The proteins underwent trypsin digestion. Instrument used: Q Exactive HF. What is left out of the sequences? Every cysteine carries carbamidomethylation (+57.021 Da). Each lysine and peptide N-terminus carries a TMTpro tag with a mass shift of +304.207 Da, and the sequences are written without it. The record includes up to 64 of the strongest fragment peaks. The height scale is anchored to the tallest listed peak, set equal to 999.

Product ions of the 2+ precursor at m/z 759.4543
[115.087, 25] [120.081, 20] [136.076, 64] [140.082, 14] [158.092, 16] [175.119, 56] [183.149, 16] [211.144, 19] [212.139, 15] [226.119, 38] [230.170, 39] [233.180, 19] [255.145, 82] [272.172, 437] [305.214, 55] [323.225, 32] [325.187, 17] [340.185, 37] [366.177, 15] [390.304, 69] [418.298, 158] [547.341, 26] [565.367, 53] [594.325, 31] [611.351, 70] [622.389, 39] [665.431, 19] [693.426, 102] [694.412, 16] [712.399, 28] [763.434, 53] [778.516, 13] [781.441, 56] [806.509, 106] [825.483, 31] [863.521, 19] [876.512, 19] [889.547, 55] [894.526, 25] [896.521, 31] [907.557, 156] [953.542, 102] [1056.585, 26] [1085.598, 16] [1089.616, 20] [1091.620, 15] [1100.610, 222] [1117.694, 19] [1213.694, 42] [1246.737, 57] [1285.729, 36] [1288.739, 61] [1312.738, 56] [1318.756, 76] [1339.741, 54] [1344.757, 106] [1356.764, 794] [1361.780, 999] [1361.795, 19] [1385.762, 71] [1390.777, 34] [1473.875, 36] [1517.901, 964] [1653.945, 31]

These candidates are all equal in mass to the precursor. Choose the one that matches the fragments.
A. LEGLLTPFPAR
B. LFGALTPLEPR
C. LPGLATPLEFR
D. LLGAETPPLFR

LFGALTPLEPR, labeled B.

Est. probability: 99%
Peak annotations:
y1 175.119
y2 272.172
y5 611.351
y6 712.399
y7 825.483
y8 896.521
y9 953.542
y10 1100.610
b1 418.298
b2 565.367
b3 622.389
b4 693.426
b5 806.509
b6 907.557
b8 1117.694
b9 1246.737
y1-NH3 158.092
y2-NH3 255.145
y5-NH3 594.325
b6-H2O 889.547
a1 390.304
a4 665.431
a5 778.516
parent 1517.901
internal PLE 340.185
imm F 120.081
tag ion 305.214